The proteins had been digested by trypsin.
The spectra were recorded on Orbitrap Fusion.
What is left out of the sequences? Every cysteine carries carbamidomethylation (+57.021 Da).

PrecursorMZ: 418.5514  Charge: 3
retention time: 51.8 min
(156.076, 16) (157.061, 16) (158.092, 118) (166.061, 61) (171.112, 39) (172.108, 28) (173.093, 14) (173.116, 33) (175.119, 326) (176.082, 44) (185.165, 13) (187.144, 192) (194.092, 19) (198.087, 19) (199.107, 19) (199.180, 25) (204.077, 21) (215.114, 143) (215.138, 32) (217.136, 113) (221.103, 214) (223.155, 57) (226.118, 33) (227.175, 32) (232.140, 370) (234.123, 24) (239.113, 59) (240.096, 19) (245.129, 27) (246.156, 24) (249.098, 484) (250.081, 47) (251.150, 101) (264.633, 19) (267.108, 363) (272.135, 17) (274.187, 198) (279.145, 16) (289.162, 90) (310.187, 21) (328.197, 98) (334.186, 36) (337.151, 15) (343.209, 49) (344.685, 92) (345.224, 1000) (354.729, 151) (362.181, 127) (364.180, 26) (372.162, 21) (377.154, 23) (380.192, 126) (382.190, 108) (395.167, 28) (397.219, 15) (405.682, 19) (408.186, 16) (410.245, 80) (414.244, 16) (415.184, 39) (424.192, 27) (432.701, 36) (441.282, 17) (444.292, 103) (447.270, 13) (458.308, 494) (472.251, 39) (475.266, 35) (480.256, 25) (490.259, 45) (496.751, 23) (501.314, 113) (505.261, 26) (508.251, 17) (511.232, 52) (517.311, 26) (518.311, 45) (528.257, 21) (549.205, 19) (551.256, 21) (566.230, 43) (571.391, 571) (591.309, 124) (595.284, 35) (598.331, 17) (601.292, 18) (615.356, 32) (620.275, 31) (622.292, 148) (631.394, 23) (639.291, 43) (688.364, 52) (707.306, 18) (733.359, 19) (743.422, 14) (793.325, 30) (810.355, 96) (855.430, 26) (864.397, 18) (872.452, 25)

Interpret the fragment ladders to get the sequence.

Given a precursor m/z of 418.5514 and a charge of 3+, the neutral mass equals 1252.632 Da.

y series, read from the C-terminus, starting from water plus a proton (19.018):
y1 175.119: +156.101 = R
y2 232.140: +57.021 = G
y3 345.224: +113.084 = L/I
y4 444.292: +99.068 = V
y5 501.314: +57.022 = G
y6 615.356: +114.042 = N
y8 872.452: +257.096 = tentatively C(+57.02) + P, or E + Q, order unknown
Delta (MH+ - last y): 381.19 = a gap, not read here

b series, N-terminal end first, starting from the mass of a proton (1.007):
b2 245.129: +244.122 = tentatively F + P, or L/I + M, order unknown
b3 382.190: +137.061 = H
b4 511.232: +129.042 = E
b5 639.291: +128.059 = Q
b7 810.355: +171.064 = tentatively G + N, order unknown

Partial sequence: <244.122>HEQNGVLGR. L is written for L/I.

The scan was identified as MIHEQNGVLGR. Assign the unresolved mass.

244.122: MI, 244.125 by calculation
Its calculated mass is 1252.635 Da, and the precursor gives 1252.632.

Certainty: 99%
Peaks accounted for: y3 (345.224), y2 (232.140), y1 (175.119), y2-NH3 (215.114), int(IHE-H2O) (362.181), int(IHE) (380.192), y1-NH3 (158.092), y5 (501.314), a2 (217.136), b3 (382.190), y4 (444.292), y3-NH3 (328.197), b7 (810.355), b4 (511.232), b5 (639.291), y3++ (173.116), y6 (615.356), b7-NH3 (793.325), int(HEQ) (395.167), b2 (245.129), b3-H2O (364.180), y8-NH3 (855.430), y9++ (505.261), y8 (872.452), y9-NH3++ (496.751), int(HEQ-H2O) (377.154), b7++ (405.682), y6-NH3 (598.331), int(IHEQ) (508.251)